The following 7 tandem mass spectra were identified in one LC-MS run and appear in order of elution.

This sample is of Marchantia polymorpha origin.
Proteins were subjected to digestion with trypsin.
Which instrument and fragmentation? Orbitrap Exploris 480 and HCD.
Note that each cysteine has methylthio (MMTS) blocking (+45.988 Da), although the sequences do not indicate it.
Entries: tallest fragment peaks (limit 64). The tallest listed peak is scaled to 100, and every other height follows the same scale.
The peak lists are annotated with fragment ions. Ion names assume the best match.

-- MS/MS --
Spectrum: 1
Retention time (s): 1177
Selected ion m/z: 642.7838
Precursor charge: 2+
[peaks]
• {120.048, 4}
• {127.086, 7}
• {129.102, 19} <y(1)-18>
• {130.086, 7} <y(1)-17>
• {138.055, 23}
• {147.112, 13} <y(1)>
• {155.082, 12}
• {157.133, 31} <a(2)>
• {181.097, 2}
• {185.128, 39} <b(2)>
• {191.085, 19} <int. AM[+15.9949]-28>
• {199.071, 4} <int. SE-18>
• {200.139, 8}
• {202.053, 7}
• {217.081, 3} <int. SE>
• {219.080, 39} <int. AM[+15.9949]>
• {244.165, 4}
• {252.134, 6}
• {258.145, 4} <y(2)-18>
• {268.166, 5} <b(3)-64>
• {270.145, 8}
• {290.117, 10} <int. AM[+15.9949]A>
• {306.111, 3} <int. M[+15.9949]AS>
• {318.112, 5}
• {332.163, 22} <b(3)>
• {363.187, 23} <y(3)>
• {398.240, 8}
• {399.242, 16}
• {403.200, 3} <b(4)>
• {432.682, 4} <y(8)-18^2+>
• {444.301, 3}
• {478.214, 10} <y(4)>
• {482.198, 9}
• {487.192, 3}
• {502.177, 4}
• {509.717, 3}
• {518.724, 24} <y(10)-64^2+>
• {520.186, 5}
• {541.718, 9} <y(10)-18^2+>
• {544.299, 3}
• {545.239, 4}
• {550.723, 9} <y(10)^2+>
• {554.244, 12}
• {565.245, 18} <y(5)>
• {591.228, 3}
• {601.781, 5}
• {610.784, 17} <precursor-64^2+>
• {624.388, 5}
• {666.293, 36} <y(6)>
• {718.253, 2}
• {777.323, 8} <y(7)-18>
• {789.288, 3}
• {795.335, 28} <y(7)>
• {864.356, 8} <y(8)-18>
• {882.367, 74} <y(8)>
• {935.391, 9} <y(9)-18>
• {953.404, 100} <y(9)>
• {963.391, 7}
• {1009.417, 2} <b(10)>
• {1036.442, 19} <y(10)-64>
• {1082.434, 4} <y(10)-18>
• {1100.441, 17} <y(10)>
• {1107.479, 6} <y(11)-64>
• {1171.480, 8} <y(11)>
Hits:
#1 LAM[+15.9949]ASETSDSEK, probability 99%
Formula: C50H85N13O24S
Cleavages seen: 11 of 11
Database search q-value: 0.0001
Stretches of unproven order: none

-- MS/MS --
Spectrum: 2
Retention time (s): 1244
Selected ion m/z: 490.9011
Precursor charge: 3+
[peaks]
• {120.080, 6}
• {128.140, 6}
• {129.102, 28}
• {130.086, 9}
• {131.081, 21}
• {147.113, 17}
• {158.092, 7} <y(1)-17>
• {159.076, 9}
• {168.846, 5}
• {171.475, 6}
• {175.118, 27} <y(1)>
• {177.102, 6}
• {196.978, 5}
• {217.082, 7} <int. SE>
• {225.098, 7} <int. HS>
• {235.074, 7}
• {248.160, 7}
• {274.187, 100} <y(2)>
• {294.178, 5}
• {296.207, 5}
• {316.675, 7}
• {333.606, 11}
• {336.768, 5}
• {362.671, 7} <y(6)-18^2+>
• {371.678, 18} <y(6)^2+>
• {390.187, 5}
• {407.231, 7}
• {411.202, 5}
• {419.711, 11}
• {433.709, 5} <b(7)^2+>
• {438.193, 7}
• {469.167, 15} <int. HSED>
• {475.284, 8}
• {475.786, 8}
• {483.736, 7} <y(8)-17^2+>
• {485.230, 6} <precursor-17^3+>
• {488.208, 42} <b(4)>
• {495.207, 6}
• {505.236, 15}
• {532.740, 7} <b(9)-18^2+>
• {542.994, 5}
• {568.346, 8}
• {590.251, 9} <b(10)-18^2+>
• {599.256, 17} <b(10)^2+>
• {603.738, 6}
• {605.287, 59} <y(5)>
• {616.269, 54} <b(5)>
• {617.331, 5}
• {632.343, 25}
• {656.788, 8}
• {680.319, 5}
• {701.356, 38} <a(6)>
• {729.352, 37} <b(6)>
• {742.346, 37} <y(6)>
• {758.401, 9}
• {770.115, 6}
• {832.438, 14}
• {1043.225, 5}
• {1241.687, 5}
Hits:
#1 RSEDQIHSEDVR, probability 99%
Formula: C58H95N21O24
Cleavages seen: 6 of 11
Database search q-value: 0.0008
Stretches of unproven order: R1-D4, S8-D10

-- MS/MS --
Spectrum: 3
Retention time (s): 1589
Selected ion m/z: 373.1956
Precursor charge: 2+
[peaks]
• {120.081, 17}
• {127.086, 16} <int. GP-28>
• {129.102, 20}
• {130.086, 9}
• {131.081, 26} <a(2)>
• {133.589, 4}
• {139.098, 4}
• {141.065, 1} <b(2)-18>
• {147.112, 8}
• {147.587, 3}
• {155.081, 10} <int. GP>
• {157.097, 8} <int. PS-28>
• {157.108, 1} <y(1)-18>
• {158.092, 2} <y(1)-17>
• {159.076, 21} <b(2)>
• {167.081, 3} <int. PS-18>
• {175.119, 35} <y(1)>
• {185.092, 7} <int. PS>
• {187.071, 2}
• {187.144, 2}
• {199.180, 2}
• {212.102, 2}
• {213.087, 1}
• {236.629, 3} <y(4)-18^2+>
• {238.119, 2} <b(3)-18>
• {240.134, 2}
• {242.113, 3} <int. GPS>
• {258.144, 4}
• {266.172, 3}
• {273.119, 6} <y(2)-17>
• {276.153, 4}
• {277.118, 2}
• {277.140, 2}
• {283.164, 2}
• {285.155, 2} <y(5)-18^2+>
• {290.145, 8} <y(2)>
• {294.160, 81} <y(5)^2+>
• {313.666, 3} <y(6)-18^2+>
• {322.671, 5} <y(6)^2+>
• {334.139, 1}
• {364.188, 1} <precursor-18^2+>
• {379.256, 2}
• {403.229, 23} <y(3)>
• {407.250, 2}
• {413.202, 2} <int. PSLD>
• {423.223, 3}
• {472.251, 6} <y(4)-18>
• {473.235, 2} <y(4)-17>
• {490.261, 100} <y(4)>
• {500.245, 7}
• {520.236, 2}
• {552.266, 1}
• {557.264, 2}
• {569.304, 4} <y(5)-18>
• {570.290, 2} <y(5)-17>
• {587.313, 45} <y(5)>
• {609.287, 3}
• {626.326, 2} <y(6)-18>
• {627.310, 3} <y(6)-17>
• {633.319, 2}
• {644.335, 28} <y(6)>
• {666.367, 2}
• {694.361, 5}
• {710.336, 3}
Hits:
#1 TGPSLDR, probability 99%
Formula: C30H52N10O12
Cleavages seen: 6 of 6
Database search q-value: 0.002
Stretches of unproven order: none

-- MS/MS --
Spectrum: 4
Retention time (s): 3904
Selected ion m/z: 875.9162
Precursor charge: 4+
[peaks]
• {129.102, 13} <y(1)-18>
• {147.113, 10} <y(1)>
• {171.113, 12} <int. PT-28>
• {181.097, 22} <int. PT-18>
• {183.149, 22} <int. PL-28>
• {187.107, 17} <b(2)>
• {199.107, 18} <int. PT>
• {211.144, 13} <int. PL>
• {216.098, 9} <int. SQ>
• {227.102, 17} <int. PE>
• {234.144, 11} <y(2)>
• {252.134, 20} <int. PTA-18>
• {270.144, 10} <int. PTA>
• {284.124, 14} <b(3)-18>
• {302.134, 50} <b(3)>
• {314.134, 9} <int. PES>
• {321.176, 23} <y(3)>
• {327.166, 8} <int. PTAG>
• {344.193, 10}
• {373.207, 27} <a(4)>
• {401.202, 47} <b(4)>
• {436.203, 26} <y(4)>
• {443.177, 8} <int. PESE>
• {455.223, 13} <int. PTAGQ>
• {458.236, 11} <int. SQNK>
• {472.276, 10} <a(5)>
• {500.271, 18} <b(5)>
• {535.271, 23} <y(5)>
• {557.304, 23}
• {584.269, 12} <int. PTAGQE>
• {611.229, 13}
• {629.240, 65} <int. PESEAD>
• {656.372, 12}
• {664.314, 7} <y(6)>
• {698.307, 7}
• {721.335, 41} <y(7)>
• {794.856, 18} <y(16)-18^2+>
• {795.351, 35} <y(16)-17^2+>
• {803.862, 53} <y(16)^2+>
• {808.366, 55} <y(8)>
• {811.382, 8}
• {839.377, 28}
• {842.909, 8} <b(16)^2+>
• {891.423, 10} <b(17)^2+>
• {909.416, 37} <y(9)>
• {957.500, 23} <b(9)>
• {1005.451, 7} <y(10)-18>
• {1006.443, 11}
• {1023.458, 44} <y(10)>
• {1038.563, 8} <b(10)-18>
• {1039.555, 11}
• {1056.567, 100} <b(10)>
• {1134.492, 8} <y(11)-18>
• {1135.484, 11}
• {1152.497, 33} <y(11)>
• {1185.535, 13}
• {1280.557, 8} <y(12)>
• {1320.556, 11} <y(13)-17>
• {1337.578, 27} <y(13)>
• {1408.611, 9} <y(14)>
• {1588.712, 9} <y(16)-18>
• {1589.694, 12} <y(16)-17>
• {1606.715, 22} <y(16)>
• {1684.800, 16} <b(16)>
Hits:
#1 VSDVVSQNKVPESEADPLPTAGQENTSGEVDSSK, probability 99%
Formula: C144H234N40O61
Cleavages seen: 23 of 33
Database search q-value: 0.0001
Stretches of unproven order: V1-S2, S6-K9, P11-D16, P19-T20

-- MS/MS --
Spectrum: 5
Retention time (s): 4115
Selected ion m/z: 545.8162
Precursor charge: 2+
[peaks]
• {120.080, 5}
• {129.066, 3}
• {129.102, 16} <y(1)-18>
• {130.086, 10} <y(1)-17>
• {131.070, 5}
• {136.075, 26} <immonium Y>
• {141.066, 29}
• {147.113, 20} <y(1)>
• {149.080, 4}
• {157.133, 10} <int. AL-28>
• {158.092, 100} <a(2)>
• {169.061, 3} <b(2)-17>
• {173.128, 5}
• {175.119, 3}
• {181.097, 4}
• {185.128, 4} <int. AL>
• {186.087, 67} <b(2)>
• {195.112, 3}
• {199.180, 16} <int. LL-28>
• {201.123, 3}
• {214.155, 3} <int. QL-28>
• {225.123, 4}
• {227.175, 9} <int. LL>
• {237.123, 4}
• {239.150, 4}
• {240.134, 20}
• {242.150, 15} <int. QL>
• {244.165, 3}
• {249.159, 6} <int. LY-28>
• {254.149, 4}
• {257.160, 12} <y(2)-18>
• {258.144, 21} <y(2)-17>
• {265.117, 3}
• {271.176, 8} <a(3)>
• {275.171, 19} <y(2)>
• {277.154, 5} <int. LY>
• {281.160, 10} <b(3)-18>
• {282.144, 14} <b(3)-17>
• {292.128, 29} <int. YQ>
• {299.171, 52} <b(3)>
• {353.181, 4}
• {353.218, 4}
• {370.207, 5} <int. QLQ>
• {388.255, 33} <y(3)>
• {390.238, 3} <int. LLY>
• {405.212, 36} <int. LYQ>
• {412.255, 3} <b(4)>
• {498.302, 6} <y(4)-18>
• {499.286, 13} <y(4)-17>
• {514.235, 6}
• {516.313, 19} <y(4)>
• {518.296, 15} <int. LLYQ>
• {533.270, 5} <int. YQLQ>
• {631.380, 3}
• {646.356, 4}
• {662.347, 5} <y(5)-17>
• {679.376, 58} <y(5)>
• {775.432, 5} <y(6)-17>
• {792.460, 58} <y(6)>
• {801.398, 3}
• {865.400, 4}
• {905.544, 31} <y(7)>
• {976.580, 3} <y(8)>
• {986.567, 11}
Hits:
#1 NALLYQLQK, probability 99%
Formula: C50H83N13O14
Cleavages seen: 8 of 8
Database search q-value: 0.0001
Stretches of unproven order: none

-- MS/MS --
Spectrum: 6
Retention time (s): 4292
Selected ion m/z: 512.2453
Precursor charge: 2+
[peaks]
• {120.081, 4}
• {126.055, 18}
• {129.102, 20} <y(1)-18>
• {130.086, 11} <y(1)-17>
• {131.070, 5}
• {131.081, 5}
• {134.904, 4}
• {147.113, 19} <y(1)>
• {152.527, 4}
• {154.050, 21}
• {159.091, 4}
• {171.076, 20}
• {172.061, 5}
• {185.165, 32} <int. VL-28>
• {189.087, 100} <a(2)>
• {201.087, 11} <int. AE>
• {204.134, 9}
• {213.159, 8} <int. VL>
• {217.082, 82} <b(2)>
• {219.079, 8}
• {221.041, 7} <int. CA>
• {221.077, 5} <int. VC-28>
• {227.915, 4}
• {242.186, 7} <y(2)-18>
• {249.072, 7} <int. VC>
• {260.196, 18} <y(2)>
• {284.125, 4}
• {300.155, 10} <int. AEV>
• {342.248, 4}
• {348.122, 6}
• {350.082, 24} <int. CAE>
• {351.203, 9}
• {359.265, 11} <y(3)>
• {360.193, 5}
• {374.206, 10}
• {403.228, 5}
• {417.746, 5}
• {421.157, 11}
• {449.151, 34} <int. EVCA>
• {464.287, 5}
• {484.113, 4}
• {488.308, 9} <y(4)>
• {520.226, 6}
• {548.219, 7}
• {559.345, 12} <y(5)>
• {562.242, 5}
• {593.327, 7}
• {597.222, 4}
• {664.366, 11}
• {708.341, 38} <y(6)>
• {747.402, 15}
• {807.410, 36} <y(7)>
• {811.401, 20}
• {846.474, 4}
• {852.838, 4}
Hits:
#1 SEVCAEVLK, probability 99%
Formula: C42H74N10O15S2
Cleavages seen: 7 of 8
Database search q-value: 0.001
Stretches of unproven order: S1-E2

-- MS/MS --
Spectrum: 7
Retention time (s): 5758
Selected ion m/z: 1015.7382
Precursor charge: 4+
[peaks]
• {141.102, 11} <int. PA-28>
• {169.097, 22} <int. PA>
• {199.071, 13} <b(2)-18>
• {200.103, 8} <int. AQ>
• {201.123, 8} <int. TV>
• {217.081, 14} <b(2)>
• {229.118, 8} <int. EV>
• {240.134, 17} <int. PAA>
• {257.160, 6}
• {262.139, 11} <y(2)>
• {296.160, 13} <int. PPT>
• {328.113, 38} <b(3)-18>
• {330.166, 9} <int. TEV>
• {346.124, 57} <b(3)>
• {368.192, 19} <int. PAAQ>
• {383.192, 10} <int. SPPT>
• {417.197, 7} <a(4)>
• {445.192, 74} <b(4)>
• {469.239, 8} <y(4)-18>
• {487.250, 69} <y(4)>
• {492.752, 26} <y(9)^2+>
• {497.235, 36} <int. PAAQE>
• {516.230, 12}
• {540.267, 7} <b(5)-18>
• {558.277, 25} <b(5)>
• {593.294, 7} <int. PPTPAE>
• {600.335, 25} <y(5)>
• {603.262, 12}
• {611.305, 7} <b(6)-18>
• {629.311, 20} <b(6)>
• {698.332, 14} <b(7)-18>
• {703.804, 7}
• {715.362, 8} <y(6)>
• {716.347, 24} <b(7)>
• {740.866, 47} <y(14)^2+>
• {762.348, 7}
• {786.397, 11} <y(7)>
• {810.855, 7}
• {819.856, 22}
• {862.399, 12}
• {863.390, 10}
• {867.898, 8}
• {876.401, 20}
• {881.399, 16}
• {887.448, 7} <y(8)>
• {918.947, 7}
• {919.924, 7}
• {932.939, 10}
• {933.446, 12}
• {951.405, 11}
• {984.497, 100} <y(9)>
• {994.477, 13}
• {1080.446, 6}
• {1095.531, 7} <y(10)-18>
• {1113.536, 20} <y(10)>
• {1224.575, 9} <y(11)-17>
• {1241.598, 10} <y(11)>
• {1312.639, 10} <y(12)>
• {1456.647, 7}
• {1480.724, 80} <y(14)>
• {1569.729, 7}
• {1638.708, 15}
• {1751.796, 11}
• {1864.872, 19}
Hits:
#1 DTEVIASPPTPAEQDDEKDTVDIIPAAQEPTADLPQDK, probability 90%
Formula: C173H275N43O69
Cleavages seen: 17 of 37
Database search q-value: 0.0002
Stretches of unproven order: D1-T2, P8-I24, P25-A26, P35-Q36, D37-K38